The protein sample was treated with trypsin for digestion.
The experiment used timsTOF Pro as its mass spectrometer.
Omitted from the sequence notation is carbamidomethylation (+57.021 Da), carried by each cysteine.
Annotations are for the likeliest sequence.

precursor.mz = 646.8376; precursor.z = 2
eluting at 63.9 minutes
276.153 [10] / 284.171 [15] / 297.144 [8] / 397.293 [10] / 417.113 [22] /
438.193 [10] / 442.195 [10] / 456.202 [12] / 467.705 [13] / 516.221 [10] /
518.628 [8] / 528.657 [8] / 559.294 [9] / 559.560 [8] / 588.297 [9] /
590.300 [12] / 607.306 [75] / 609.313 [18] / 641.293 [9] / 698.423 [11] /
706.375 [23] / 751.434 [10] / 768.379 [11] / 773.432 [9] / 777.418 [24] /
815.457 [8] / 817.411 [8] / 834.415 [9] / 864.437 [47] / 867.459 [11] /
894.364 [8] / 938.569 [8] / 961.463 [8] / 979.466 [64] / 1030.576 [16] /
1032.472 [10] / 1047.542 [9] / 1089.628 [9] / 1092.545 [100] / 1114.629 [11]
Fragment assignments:
- 276.153: y(2)
- 607.306: y(5)
- 706.375: y(6)
- 777.418: y(7)
- 864.437: y(8)
- 979.466: y(9)
- 1092.545: y(10)
- 961.463: y(9)-H2O
Best match: SILDSAVPSFEK (confident)
Precursor error: -4.1 ppm
Bonds covered: 7 of 11
Observed mass: 1291.661 Da